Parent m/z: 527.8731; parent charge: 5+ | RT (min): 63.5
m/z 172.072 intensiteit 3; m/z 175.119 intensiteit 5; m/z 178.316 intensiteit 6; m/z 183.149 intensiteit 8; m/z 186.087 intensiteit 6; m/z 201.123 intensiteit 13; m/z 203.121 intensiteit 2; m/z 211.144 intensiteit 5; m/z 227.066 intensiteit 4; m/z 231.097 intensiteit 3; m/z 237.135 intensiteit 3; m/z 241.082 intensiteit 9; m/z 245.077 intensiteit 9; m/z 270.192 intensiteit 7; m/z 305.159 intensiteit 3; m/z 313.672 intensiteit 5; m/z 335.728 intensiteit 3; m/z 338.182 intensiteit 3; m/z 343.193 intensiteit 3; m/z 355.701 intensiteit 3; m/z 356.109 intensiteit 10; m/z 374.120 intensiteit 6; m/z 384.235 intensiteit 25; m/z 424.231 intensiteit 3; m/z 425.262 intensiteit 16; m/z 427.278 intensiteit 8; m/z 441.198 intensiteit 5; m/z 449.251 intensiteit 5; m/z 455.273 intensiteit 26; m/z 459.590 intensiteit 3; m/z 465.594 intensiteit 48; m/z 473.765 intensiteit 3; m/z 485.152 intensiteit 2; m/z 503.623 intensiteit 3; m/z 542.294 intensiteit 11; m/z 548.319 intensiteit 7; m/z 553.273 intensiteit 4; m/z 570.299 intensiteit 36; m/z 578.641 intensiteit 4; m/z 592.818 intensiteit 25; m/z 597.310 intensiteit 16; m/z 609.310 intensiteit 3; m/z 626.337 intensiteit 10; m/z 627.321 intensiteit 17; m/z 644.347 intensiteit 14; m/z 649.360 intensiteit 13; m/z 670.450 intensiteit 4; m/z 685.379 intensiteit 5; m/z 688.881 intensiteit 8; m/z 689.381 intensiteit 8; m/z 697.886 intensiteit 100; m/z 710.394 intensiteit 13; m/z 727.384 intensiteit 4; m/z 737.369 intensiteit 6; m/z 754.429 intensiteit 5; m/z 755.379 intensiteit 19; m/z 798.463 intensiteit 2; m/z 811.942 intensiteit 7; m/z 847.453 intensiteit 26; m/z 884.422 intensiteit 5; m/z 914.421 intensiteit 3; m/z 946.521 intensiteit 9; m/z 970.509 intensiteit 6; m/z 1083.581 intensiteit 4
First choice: RINADGQEEDIPLTHVHLGDHLR
Match probability: 99%
Elemental formula: C112H179N37O37
Theoretical neutral mass: 2634.3263 Da
Precursor mass error: +1.1 ppm
Cleavages seen: 19 of 22
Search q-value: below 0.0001
Measured neutral mass: 2634.329 Da
Order not fixed by the main ion series: R1-I2, G19-D20, H21-L22
Peak labels:
ion	m/z
y1	175.119
int IP-CO	183.149
int NA	186.087
int IP	211.144
int ED-H2O	227.066
int HV	237.135
int ED	245.077
b2	270.192
b6-H2O^2	305.159
int THV	338.182
y6^2	355.701
int EED-H2O	356.109
int EED	374.120
b3	384.235
y7^2	424.231
y3	425.262
a4	427.278
int PLTH	449.251
b4	455.273
y12^3	465.594
y8^2	473.765
y9^2	542.294
int PLTHV	548.319
b5-NH3	553.273
b5	570.299
y10^2	592.818
y5	597.310
b6-H2O	609.310
b6	627.321
y11^2	649.360
int PLTHVH	685.379
y12-H2O^2	688.881
y12-H2O^2 isotope	689.381
y12^2	697.886
y6	710.394
a7	727.384
b7-H2O	737.369
y13^2	754.429
b7	755.379
y14^2	811.942
y7	847.453
b8	884.422
y8	946.521
y9	1083.581

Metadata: Conditions of this sample: organism: Homo sapiens; method: Orbitrap Fusion Lumos, trypsin digest, EThcD. Proteolytic enzyme: trypsin. Fragmentation method: HCD.